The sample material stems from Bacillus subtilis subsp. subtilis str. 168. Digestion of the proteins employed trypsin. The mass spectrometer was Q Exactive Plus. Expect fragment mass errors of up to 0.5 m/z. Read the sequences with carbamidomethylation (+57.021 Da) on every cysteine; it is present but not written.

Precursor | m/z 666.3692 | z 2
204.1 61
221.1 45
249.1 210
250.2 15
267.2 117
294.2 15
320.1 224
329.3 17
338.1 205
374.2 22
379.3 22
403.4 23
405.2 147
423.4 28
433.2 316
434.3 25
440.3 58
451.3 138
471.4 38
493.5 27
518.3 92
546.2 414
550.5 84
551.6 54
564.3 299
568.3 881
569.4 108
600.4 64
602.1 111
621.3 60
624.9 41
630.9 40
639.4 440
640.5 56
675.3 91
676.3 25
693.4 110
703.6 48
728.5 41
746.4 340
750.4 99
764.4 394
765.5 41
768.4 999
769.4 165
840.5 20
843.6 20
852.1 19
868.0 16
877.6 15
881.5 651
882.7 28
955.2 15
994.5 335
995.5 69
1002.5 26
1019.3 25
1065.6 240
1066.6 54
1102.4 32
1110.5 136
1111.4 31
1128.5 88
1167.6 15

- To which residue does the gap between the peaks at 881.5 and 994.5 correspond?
  The gap amounts to 113.0; the matching residue is leucine or isoleucine (L/I) at residue mass 113.1.

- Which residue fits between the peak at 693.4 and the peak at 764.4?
  Between the peaks lies a gap of 71.0, matching alanine (A), for which the residue mass is 71.0.

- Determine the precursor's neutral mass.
  It comes to 1330.724 Da, via (m/z − 1.00728) × 2.

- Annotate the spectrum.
  204.1 = y(2), 374.2 = y(4), 471.4 = y(5), 568.3 = y(6), 639.4 = y(7), 768.4 = y(8), 881.5 = y(9), 994.5 = y(10), 1065.6 = y(11), 602.1 = y(12)²⁺, 267.2 = b(2), 338.1 = b(3), 451.3 = b(4), 564.3 = b(5), 693.4 = b(6), 764.4 = b(7), 1128.5 = b(11), 621.3 = y(7)-H2O, 750.4 = y(8)-H2O, 249.1 = b(2)-H2O, 320.1 = b(3)-H2O, 433.2 = b(4)-H2O, 546.2 = b(5)-H2O, 675.3 = b(6)-H2O, 746.4 = b(7)-H2O, 1110.5 = b(11)-H2O, 1167.6 = b(12)-H2O, 434.3 = b(4)-H2O 13C, 569.4 = y(6) 13C, 640.5 = y(7) 13C, 765.5 = b(7) 13C, 769.4 = y(8) 13C, 995.5 = y(10) 13C, 1066.6 = y(11) 13C, 1111.4 = b(11)-H2O 13C

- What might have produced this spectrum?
  EHALIEAPPGIGK, confident, 99%

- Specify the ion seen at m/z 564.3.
  m/z 564.3 is b(5): the first 5 residues (EHALI), charge 1+.